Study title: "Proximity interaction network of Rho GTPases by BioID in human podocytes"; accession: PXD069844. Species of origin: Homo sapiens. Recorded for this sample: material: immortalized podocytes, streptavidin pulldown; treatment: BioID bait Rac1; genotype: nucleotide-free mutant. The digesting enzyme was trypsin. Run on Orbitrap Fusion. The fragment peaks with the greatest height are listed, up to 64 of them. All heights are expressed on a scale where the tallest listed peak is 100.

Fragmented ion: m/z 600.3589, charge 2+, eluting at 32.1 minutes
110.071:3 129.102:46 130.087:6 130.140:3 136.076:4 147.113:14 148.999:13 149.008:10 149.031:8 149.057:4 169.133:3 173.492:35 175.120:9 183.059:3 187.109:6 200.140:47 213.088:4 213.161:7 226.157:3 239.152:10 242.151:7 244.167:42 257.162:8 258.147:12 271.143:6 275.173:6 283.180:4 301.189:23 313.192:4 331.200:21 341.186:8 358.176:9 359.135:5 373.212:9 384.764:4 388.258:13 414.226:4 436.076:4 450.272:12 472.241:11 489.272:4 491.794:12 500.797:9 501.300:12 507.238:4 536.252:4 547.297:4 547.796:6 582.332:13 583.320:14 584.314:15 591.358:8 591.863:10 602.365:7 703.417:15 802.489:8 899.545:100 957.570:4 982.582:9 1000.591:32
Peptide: AKTPVTLK[+58.0055]QR
ID confidence: favoured
Peaks accounted for:
175.120  y_1 +R
602.365  y_4 +LK[+58.0055]Q
703.417  y_5 +T
802.489  y_6 +V
899.545  y_7 +P
450.272  y_7^2+
1000.591  y_8 +T
500.797  y_8^2+
200.140  b_2 +AK
301.189  b_3 +T
982.582  y_8-H2O
491.794  y_8-H2O^2+
283.180  b_3-H2O
591.358  prec-H2O^2+
591.863  prec-H2O^2+ 13C